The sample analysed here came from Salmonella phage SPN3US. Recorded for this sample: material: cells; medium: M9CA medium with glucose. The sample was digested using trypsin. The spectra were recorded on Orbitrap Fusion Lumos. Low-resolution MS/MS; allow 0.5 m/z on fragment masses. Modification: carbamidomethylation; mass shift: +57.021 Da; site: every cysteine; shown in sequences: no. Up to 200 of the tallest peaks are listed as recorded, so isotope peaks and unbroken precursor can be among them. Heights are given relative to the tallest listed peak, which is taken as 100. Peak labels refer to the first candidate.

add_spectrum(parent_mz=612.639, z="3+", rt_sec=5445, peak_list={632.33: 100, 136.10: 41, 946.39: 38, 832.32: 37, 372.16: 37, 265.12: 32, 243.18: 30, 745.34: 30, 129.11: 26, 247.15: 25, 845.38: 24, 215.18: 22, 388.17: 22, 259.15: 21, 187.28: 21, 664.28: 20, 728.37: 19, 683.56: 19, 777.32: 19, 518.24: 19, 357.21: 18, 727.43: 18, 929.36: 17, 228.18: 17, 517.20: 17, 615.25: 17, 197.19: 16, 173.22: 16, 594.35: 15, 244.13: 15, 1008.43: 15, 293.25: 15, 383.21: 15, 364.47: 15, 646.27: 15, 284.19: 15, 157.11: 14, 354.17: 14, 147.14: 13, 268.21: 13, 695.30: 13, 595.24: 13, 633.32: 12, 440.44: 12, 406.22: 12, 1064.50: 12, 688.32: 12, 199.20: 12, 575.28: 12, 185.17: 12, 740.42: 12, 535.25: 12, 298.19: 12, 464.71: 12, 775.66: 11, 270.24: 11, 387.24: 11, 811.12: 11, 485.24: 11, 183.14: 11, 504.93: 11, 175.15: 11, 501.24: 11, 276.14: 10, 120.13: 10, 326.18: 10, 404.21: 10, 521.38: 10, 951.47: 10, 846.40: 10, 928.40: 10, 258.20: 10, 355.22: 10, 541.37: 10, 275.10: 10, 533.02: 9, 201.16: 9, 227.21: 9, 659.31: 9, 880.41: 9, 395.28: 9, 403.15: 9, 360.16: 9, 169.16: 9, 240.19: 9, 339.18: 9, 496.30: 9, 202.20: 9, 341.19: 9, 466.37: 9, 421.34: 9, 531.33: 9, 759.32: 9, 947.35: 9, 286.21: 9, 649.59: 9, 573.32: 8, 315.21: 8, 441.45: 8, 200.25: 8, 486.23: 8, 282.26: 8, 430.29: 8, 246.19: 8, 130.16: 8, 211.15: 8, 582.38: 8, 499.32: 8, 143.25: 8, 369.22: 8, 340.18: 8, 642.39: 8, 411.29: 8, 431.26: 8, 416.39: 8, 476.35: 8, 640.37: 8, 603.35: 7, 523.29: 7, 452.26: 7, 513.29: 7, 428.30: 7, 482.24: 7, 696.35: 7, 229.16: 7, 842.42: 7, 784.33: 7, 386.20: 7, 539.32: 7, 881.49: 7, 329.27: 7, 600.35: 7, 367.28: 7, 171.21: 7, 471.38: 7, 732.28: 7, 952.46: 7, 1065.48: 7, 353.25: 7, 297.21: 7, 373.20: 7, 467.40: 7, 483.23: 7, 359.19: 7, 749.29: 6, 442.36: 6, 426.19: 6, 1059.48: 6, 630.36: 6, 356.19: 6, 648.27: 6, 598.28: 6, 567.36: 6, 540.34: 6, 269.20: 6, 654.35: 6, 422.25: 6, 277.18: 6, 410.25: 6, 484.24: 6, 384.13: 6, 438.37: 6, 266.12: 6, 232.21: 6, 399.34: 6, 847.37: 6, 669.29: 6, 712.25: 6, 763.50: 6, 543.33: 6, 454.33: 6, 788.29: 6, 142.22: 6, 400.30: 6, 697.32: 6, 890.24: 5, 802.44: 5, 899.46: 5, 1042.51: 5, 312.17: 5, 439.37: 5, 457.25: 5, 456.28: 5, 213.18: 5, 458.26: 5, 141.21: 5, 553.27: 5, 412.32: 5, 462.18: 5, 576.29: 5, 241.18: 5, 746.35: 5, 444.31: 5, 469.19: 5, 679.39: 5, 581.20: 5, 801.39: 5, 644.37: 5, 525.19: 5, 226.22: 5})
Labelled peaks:
147.14,y1
276.14,y2
404.21,y3
518.24,y4
632.33,y5
745.34,y6
832.32,y7
946.39,y8
1059.48,y9
406.22,b3
535.25,b4
664.28,b5
777.32,b6
129.11,y1-H2O
386.20,y3-H2O
501.24,y4-NH3
615.25,y5-NH3
728.37,y6-NH3
275.10,b2-H2O
388.17,b3-H2O
517.20,b4-H2O
646.27,b5-H2O
759.32,b6-H2O
265.12,a2
136.10,imm. Y
633.32,y5 13C
746.35,y6 13C
947.35,y8 13C
Ranking: {"EYLEELLNSINNQEK": 0.99}
Chemical formula: C79H126N20O30
Calculated monoisotopic mass: 1834.8949 Da
Bond coverage: 12 of 14
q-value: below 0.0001
Precursor neutral mass: 1834.895 Da
Order not shown by the fragments: E1-L3